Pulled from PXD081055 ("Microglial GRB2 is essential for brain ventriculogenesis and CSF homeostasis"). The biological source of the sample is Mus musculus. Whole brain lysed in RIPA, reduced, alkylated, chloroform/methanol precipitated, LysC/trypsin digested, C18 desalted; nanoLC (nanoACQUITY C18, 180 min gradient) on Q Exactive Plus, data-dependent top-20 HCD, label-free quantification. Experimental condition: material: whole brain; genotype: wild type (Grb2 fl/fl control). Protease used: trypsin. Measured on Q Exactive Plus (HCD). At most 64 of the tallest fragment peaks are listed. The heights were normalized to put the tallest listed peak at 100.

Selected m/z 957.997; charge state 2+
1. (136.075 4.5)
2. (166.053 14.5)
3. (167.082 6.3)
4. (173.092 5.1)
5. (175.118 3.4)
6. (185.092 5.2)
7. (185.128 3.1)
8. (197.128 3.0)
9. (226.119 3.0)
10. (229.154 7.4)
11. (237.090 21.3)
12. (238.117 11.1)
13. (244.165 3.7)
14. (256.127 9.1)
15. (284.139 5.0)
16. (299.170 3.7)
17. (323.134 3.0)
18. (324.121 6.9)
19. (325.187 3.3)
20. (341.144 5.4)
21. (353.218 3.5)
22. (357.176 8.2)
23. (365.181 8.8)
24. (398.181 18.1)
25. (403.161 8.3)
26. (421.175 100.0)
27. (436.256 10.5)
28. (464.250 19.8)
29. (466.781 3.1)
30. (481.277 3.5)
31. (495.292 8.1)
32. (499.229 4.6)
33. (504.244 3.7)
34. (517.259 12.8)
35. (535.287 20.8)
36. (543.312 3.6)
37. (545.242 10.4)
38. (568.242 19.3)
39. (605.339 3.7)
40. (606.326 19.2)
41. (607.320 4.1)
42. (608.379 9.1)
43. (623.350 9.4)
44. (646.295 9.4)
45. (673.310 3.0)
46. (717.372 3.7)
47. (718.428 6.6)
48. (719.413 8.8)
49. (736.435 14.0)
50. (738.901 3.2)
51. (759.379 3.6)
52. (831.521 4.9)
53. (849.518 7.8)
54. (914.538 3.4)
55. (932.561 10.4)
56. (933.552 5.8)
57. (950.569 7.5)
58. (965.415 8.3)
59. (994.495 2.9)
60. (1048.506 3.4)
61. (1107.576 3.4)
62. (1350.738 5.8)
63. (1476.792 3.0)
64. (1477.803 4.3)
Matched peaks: [(166.053, "y1 +M[Oxidation]"), (237.090, "y2 +A"), (324.121, "y3 +S"), (421.175, "y4 +P"), (568.242, "y5 +F"), (965.415, "y8 +PWN"), (226.119, "b2 +QP"), (325.187, "b3 +V"), (481.277, "b5 +GV"), (623.350, "b7 +AA"), (736.435, "b8 +I"), (849.518, "b9 +I"), (950.569, "b10 +T"), (173.092, "y2-CH4SO"), (357.176, "y4-CH4SO"), (403.161, "y4-H2O"), (504.244, "y5-CH4SO"), (365.181, "b4-NH3"), (464.250, "b5-NH3"), (535.287, "b6-NH3"), (605.339, "b7-H2O"), (606.326, "b7-NH3"), (718.428, "b8-H2O"), (719.413, "b8-NH3"), (932.561, "b10-H2O"), (1476.792, "b14-H2O"), (167.082, "int PS-H2O"), (185.092, "int PS"), (185.128, "int AI"), (197.128, "int PV"), (238.117, "int PSA-H2O"), (256.127, "int PSA"), (284.139, "int PW"), (299.170, "int GVAA"), (353.218, "int PVGV"), (398.181, "int PWN"), (495.292, "int PVGVAA"), (499.229, "int TPWN"), (1477.803, "b14-H2O isotope")]
ID: QPVGVAAIITPWNFPSAM[Oxidation] (0.99)
PTMs: oxidation on M18
Elemental formula: C89H135N21O24S
Calculated monoisotopic mass: 1913.9710 Da
Explained intensity: 76%
Bonds covered: 12 of 17
Taxon: Mus musculus
Measured neutral mass: 1913.979 Da
Termini: one end was not made by the enzyme
Order not shown by the fragments: Q1-P2, G4-V5, P11-N13